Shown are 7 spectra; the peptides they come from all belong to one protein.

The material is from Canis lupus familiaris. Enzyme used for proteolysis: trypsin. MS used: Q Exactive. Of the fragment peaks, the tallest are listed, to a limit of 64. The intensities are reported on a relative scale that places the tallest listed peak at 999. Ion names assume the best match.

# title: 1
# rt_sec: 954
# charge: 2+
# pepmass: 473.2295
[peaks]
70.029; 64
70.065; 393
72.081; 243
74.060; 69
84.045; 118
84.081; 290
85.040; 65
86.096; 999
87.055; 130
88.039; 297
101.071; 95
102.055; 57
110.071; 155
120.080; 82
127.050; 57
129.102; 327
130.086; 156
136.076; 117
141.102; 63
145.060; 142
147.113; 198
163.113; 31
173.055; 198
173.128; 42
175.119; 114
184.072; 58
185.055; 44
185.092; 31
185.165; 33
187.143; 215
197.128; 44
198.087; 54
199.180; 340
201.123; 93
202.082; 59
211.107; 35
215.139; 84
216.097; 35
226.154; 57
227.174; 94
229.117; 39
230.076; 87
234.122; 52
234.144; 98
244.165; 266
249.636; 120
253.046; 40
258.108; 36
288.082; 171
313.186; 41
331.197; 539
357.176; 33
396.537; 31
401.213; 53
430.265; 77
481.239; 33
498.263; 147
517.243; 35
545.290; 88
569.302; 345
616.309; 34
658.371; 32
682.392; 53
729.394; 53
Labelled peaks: {"y1 +K": 147.11, "y2 +S": 234.14, "y3 +P": 331.20, "y4 +V": 430.27, "y5 +D": 545.29, "y6 +L": 658.37, "b2 +DG": 173.06, "b3 +D": 288.08, "y1-H2O": 129.10, "y1-NH3": 130.09, "y3-H2O": 313.19, "a1": 88.04, "a2": 145.06, "int(PS)": 185.09, "int(VP)": 197.13, "int(DL-CO)": 201.12, "int(DL)": 229.12, "P immonium": 70.07, "V immonium": 72.08, "K-NH3 immonium": 84.08, "L/I immonium": 86.10}
Assignment: DGDLDVPSK
Posterior probability: 99%
Not ruled out: none

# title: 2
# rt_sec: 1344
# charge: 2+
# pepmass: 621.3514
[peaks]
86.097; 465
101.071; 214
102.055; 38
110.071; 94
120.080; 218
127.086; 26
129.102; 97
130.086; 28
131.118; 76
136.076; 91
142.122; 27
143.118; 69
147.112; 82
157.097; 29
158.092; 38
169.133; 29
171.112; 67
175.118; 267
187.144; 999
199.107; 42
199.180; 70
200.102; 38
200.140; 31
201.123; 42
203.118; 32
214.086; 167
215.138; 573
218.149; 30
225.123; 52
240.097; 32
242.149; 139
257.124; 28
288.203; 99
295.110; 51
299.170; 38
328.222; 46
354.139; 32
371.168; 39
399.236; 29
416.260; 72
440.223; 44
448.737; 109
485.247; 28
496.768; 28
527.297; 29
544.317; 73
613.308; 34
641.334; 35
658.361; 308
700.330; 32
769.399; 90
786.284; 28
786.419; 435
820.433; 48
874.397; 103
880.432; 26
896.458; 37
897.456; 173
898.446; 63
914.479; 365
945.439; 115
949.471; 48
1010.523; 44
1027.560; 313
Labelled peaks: {"y1 +R": 175.12, "y2 +L": 288.20, "y3 +Q": 416.26, "y4 +Q": 544.32, "y5 +N": 658.36, "y6 +Q": 786.42, "y7 +Q": 914.48, "y8 +L": 1027.56, "b2 +TL": 215.14, "b3 +L": 328.22, "y1-NH3": 158.09, "y3-NH3": 399.24, "y4-NH3": 527.30, "y5-NH3": 641.33, "y6-NH3": 769.40, "y7-NH3": 897.46, "a2": 187.14, "int(LQ)": 242.15, "int(QQ)": 257.12, "int(QQN)": 371.17, "L/I immonium": 86.10, "Q immonium": 101.07}
Assignment: TLLQQNQQLR
Posterior probability: 99%
Not ruled out: none

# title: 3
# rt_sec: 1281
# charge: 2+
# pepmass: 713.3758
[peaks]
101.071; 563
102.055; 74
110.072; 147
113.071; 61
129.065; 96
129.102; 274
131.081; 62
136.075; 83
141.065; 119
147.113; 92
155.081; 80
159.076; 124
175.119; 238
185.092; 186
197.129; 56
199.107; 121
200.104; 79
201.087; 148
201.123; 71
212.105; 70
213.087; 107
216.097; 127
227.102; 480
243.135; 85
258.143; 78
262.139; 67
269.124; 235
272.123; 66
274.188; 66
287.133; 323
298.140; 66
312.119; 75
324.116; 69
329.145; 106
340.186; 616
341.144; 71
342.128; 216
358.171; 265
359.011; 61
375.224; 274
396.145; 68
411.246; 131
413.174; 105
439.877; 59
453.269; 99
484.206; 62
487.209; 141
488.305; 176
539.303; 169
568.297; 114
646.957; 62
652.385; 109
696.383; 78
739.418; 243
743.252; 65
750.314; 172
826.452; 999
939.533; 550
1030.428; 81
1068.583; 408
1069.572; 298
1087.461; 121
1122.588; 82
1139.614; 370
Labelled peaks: {"y1 +R": 175.12, "y2 +V": 274.19, "y3 +H": 411.25, "y4 +Q": 539.30, "y5 +L": 652.39, "y6 +S": 739.42, "y7 +S": 826.45, "y8 +I": 939.53, "y9 +E": 1068.58, "y10 +A": 1139.61, "b2 +AS": 159.08, "b3 +Q": 287.13, "b4 +A": 358.17, "b5 +E": 487.21, "y10-NH3": 1122.59, "b2-H2O": 141.07, "b3-H2O": 269.12, "b4-NH3": 341.14, "a2": 131.08, "int(QA)": 200.10, "int(AE)": 201.09, "int(IS)": 201.12, "int(SQ)": 216.10, "int(EI)": 243.14, "int(QAE)": 329.15, "Q immonium": 101.07, "E immonium": 102.06, "H immonium": 110.07}
Assignment: ASQAEISSLQHVR
Posterior probability: 99%
Not ruled out: none

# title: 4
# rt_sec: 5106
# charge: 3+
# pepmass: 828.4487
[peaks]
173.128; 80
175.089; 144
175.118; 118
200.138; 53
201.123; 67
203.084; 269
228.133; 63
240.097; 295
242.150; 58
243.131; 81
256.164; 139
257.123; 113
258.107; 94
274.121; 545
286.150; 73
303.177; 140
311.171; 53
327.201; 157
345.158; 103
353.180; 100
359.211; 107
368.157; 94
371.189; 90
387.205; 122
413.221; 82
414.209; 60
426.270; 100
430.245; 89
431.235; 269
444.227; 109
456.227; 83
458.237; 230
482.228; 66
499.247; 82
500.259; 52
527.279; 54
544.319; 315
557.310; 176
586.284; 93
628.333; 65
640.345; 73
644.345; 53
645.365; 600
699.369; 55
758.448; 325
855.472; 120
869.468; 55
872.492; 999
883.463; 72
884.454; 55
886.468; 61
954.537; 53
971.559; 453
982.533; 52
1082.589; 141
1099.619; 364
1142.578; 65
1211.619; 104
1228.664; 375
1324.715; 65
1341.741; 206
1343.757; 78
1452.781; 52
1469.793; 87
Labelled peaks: {"y1 +R": 175.12, "y2 +Q": 303.18, "y3 +Q": 431.24, "y4 +L": 544.32, "y5 +T": 645.37, "y6 +L": 758.45, "y7 +N": 872.49, "y8 +V": 971.56, "y9 +Q": 1099.62, "y10 +E": 1228.66, "y11 +L": 1341.74, "y12 +Q": 1469.79, "b2 +MA": 203.08, "b3 +A": 274.12, "b4 +L": 387.21, "b5 +A": 458.24, "b6 +V": 557.31, "b7 +S": 644.35, "b9 +LE": 886.47, "b11 +QQ": 1142.58, "y2-NH3": 286.15, "y3-NH3": 414.21, "y5-NH3": 628.33, "y7-NH3": 855.47, "y8-NH3": 954.54, "y9-NH3": 1082.59, "y11-NH3": 1324.72, "y12-NH3": 1452.78, "a2": 175.09, "a4": 359.21, "a5": 430.25, "int(SL-CO)": 173.13, "int(QV-CO)": 200.14, "int(SL)": 201.12, "int(QV)": 228.13, "int(EQ-H2O)": 240.10, "int(QL)": 242.15, "int(LE)": 243.13, "int(AAL)": 256.16, "int(QQ)": 257.12, "int(EQ)": 258.11, "int(VNL)": 327.20, "int(LEQ-H2O)": 353.18, "int(LEQ)": 371.19, "int(LEQQ)": 499.25}
Assignment: MAALAVSLEQQLEQVNLTLQQR
Posterior probability: 99%
Not ruled out: none

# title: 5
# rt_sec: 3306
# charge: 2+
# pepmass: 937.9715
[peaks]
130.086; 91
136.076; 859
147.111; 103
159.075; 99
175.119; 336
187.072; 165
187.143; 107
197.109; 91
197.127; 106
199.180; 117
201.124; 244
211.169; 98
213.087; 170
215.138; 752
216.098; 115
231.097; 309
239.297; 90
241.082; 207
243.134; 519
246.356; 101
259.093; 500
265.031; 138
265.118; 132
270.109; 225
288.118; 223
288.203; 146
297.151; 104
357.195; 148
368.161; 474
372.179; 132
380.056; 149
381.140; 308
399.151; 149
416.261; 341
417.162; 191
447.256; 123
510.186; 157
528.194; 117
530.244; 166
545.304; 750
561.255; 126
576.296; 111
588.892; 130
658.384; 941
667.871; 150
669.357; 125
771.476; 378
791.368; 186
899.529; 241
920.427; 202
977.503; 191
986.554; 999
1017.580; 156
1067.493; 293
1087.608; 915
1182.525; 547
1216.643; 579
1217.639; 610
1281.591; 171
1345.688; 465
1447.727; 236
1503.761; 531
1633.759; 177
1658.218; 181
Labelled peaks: {"y1 +R": 175.12, "y2 +L": 288.20, "y3 +Q": 416.26, "y4 +E": 545.30, "y5 +L": 658.38, "y6 +I": 771.48, "y7 +Q": 899.53, "y8 +S": 986.55, "y9 +T": 1087.61, "y10 +E": 1216.64, "y11 +E": 1345.69, "y13 +GT": 1503.76, "b2 +LE": 243.13, "b3 +E": 372.18, "b5 +GT": 530.24, "a2": 215.14, "int(GT)": 159.08, "int(EG)": 187.07, "int(TE-H2O)": 213.09, "int(SQ)": 216.10, "int(TE)": 231.10, "int(EE-H2O)": 241.08, "int(EE)": 259.09, "int(EGT-H2O)": 270.11, "int(EGT)": 288.12, "int(EEGT)": 417.16, "y10 13C": 1217.64}
Assignment: LEEGTEETSQILEQLR
Posterior probability: 99%
Not ruled out: none

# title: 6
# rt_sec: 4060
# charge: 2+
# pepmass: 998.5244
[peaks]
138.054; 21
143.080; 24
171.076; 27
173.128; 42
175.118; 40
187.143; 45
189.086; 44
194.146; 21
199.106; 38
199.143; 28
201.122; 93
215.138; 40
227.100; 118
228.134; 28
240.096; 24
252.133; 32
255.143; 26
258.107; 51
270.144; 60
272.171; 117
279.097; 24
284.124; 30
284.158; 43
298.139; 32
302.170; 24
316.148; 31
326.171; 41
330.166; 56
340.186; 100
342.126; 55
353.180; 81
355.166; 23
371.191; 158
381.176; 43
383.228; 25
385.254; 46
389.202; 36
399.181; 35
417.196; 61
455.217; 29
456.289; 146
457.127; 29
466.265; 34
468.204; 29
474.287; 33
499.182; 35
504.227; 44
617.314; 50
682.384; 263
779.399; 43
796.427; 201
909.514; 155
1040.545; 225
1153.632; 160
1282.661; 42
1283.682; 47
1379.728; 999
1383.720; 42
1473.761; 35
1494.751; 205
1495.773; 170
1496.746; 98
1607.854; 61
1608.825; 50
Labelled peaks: {"y1 +R": 175.12, "y2 +P": 272.17, "y3 +L": 385.25, "y4 +A": 456.29, "y6 +PE": 682.38, "y7 +N": 796.43, "y8 +L": 909.51, "y9 +M": 1040.55, "y10 +L": 1153.63, "y11 +E": 1282.66, "y12 +P": 1379.73, "y13 +D": 1494.75, "y14 +L": 1607.85, "b2 +LS": 201.12, "b4 +ST": 389.20, "b6 +LD": 617.31, "y2-NH3": 255.14, "y7-NH3": 779.40, "b3-H2O": 270.14, "b4-H2O": 371.19, "a2": 173.13, "int(ST-H2O)": 171.08, "int(TL-CO)": 187.14, "int(ST)": 189.09, "int(PE-CO)": 199.11, "int(TL)": 215.14, "int(PE)": 227.10, "int(LN)": 228.13, "int(STL-H2O)": 284.16, "int(PEA)": 298.14, "int(STL)": 302.17, "int(LDP)": 326.17, "int(TLD)": 330.17, "int(PEL)": 340.19, "int(DPE)": 342.13, "int(STLD)": 417.20}
Assignment: LSSTLDPELMLNPEALPR
Posterior probability: 99%
Not ruled out: none

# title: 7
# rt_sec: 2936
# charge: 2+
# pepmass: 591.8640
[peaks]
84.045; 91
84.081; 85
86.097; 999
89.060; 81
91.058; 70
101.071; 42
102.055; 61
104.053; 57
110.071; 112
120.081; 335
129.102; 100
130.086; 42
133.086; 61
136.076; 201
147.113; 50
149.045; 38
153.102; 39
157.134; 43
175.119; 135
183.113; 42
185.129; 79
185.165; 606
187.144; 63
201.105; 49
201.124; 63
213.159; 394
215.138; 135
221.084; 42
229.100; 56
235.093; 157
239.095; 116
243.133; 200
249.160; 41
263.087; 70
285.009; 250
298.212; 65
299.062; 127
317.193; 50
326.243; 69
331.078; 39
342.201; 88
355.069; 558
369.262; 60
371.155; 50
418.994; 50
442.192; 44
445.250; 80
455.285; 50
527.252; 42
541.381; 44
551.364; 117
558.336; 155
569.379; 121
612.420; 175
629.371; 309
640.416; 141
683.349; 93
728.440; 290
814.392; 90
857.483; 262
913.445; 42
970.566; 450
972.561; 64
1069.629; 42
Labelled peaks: {"y1 +R": 175.12, "y3 +AA": 317.19, "y4 +Q": 445.25, "y5 +L": 558.34, "y6 +A": 629.37, "y7 +V": 728.44, "y8 +E": 857.48, "y9 +L": 970.57, "y10 +V": 1069.63, "b2 +IV": 213.16, "b3 +L": 326.24, "b4 +E": 455.29, "a2": 185.17, "int(AL-CO)": 157.13, "int(AL)": 185.13, "int(LE-CO)": 215.14, "int(LE)": 243.13, "int(VLE)": 342.20, "E-H2O immonium": 84.05, "L/I immonium": 86.10, "Q immonium": 101.07, "E immonium": 102.06}
Assignment: IVLEVALQAAR
Posterior probability: 99%
Not ruled out: none

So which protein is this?
Golgin A3 (GOLGA3, A0A8C0PBI3).

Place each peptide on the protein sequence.
DGDLDVPSK (49-57), LSSTLDPELMLNPEALPR (177-194), ASQAEISSLQHVR (553-565), MAALAVSLEQQLEQVNLTLQQR (677-698), IVLEVALQAAR (766-776), LEEGTEETSQILEQLR (789-804), TLLQQNQQLR (1352-1361).

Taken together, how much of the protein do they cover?
99 of its 1498 residues (7%).